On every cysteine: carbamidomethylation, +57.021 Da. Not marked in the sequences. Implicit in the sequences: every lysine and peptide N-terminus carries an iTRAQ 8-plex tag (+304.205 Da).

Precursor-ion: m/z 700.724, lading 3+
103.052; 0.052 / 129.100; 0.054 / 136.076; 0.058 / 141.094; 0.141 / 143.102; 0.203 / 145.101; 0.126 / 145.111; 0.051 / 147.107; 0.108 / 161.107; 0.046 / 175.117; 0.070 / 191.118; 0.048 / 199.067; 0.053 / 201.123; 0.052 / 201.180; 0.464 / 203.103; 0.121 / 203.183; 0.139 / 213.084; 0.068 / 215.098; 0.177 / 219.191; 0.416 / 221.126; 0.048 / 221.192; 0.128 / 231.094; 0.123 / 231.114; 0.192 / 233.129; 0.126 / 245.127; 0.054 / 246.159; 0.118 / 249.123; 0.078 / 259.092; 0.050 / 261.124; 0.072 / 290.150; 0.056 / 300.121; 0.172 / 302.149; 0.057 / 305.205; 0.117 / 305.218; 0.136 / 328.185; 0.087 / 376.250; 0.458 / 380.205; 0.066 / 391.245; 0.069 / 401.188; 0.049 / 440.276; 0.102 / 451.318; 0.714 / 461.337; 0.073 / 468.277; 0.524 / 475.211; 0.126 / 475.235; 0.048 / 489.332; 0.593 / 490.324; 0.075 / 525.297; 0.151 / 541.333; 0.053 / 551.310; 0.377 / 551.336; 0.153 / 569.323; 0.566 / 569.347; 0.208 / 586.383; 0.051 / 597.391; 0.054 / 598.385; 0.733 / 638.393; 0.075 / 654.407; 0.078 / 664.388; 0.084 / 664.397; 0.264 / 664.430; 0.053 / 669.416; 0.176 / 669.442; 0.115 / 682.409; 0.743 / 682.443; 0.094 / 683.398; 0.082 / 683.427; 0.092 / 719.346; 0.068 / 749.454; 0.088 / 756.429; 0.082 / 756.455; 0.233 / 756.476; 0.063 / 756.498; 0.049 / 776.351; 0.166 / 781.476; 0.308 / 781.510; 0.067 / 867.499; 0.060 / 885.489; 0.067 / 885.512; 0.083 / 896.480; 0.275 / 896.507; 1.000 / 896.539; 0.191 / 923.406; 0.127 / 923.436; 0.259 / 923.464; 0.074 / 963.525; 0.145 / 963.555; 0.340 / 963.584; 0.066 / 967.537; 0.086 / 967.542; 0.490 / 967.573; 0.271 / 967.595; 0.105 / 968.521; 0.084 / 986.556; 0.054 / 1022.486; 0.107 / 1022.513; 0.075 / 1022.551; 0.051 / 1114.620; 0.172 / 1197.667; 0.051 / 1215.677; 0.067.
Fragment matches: immonium Y at 136.076, int(FT-H2O) at 231.114, int(FT) at 249.123, int(IVD) at 328.185, a1 at 440.276, y1 at 451.318, b1 at 468.277, a2 at 541.333, b2-H2O at 551.310, b2 at 569.323, y2 at 598.385, a3 at 654.407, b3-H2O at 664.397, y3 at 669.416, b3 at 682.409, y4 at 756.455, b4 at 781.476, y5-H2O at 867.499, y5 at 885.489, b5 at 896.507, b6 at 967.542, y6-H2O at 968.521, y6 at 986.556, b7 at 1114.620, b8 at 1215.677
Peptide candidates:
#1 YTIVDAFTESAFK, strong
Molecular formula: C84[13C]14H150N20[15N]2O28
Calculated mass: 2099.1400 Da
Cleavages seen: 12 of 12
Stretches of unproven order: none
Probable co-eluting peptide: ALPYVDIVFGNETEAR, 3+, precursor 700.05. Ions: b2 at 489.332, b3 at 586.383, b4 at 749.454, y7 at 776.351, y9 at 1022.486

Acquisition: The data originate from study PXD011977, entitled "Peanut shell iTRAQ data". The sample analysed here came from Arachis hypogaea. Sample details: run type: fraction series; material: shell; extract: high-pH reversed-phase peptide fraction; itraq channels: mixed treatment conditions. Digest: trypsin. The mass spectrometer used for acquisition was TripleTOF 5600.